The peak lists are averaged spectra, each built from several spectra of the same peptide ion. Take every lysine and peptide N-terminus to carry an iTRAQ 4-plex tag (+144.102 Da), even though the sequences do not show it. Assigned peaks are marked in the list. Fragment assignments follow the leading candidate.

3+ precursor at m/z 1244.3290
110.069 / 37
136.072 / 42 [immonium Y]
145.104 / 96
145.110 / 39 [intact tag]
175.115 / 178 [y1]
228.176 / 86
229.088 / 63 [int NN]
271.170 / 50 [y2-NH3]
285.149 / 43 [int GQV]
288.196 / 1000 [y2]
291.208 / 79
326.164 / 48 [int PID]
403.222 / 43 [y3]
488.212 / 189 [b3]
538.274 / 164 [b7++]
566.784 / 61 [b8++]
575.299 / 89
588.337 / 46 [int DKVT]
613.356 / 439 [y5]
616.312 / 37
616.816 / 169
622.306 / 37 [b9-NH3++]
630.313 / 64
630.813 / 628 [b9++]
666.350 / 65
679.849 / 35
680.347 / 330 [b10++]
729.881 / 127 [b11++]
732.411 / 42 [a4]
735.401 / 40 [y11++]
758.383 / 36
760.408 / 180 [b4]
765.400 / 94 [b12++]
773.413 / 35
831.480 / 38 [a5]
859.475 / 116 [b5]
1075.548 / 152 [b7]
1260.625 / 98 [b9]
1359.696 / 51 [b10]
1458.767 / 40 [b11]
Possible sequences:
  NNDKVTDGQVVAIGNGIYDENNQKVPIDLR (0.90)
Modifications: only the fixed ones
Monoisotopic mass: 3729.9651 Da
Cleavages seen: 14 of 29
Order not shown by the fragments: N1-D3, T6-D7, I13-D19, E20-V25, P26-I27

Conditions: Species: Plasmodium falciparum. Frag. method: HCD.